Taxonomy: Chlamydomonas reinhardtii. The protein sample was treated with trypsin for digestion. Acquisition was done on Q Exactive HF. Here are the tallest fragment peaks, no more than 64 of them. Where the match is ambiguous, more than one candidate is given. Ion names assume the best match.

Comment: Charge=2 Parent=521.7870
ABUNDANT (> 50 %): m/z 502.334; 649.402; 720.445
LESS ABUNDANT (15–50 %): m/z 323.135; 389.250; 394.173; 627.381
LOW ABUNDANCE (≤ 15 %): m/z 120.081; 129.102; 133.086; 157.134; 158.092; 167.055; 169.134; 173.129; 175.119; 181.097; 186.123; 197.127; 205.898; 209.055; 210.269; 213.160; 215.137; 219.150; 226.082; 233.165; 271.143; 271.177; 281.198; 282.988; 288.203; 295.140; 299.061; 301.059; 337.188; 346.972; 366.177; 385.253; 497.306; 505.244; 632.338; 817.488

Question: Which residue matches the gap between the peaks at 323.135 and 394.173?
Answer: Delta = 71.038; match: alanine (A) (residue mass 71.037).

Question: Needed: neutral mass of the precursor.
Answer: 1041.559 Da, from (m/z − 1.00728) × 2.

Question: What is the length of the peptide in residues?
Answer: The peptide has 9 residues.

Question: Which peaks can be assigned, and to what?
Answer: 175.12 (y1 +R), 288.20 (y2 +L), 389.25 (y3 +T), 502.33 (y4 +L), 649.40 (y5 +F), 720.45 (y6 +A), 817.49 (y7 +P), 226.08 (b2 +[Gln->pyro-Glu]-QN), 323.14 (b3 +P), 394.17 (b4 +A), 158.09 (y1-NH3), 271.18 (y2-NH3), 209.06 (b2-NH3), 295.14 (a3), 366.18 (a4), 197.13 (internal LT-H2O), 215.14 (internal LT), 120.08 (Imm-F)

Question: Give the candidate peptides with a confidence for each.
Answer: [Gln->pyro-Glu]-QNPAFLTLR (very strong, 99%)

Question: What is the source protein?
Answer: Prohibitin (CHLRE_02g088000v5, A8I8V6), residues 240 to 248.

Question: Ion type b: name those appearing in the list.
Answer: b2, b3 and b4.

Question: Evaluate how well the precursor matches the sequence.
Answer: Referenced to the computed m/z of 521.7876, the error is -1.2 ppm.

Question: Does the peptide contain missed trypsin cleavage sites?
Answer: No missed cleavages.